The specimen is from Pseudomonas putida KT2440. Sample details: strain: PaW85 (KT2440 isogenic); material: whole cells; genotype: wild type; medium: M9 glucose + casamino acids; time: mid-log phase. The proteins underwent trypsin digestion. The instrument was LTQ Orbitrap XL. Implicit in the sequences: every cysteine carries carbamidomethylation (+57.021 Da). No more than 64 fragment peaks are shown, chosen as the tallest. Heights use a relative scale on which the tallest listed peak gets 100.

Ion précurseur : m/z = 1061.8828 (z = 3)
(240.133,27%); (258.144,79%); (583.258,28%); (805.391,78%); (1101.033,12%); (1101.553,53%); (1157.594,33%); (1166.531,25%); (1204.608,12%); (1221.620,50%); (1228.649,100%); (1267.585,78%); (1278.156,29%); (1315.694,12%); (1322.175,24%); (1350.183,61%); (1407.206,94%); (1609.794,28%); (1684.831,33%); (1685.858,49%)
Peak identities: 1228.649 = y12+, 1101.033 = y20++, 1157.594 = y21++, 1221.620 = y22++, 1278.156 = y23++, 1350.183 = y25++, 1407.206 = y26++, 258.144 = b3+, 240.133 = b3-H2O+
Rank 1: GVTLNGSLQLADLERLCDPLSDNVGTVQAK
Match confidence: fairly high, 90%
Modified residues: only the fixed ones
Chemical formula: C134H227N39O48S
Calculated mass: 3182.6241 Da
Precursor error: +0.8 ppm
Matched intensity: 54%
Backbone bonds with an ion: 8 of 29
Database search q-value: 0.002
Protein: Large ribosomal RNA subunit accumulation protein YceD (PP_1910, Q88LM0)
Protein positions: 19-48
Precursor neutral mass: 3182.627 Da
Order not fixed by the main ion series: G1-T3, G6-S7, A11-D18, P19-K30